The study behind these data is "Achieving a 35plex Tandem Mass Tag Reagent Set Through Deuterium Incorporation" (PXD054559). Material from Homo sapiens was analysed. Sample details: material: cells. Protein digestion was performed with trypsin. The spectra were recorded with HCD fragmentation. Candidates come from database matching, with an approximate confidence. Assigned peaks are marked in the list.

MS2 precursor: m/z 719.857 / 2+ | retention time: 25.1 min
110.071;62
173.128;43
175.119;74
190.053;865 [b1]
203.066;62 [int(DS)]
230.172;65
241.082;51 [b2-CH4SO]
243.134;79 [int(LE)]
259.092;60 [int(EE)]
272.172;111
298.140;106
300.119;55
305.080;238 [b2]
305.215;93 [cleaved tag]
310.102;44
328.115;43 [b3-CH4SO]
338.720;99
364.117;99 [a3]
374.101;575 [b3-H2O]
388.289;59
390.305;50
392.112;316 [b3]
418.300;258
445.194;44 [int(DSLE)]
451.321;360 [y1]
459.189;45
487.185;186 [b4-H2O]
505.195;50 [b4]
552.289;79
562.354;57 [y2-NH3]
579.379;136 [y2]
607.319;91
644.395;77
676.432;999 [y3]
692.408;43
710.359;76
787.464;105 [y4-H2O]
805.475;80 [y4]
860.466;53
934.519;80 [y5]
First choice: (ac)-M(ox)DSLEEPQK(tmtpro)
Est. probability: 99%
Chemical formula: C54[13C]7H100N12[15N]2O23S
Matched intensity: 75%
Protein: Activating transcription factor 7-interacting protein 1 (ATF7IP, Q6VMQ6)
Location: 1-9
Precursor neutral mass: 1437.699 Da